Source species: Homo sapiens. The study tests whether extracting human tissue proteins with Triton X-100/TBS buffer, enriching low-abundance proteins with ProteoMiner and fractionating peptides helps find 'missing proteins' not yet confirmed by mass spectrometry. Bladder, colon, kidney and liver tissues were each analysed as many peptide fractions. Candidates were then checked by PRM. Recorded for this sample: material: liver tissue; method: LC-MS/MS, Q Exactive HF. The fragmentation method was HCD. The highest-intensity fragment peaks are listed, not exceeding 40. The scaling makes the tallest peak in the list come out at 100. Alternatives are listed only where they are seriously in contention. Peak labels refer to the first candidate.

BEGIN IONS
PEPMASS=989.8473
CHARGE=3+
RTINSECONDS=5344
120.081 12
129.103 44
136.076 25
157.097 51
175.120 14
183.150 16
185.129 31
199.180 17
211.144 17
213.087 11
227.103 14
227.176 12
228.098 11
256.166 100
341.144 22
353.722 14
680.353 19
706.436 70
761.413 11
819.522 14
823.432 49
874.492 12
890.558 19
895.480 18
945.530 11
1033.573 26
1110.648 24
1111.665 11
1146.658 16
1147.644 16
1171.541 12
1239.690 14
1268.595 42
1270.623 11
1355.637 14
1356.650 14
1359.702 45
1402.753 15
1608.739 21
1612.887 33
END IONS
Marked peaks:
129.10	a1
136.08	immonium Y
157.10	b1
175.12	y1
183.15	int. PI-CO
185.13	int. AL
199.18	int. IL-CO
211.14	int. PI
227.18	int. IL
256.17	b2
353.72	y6++
706.44	y6
819.52	y7
890.56	y8
1110.65	y10
1239.69	y11
1355.64	b13
1356.65	b13 13C
1402.75	y12
1612.89	y14
First choice: [Carbamyl]-IVMDSGDGVTHTVPIYEGYALPHAILR
Certainty: 90%
Molecular formula: C133H207N35O40S
Matched intensity: 59%
Measured neutral mass: 2966.520 Da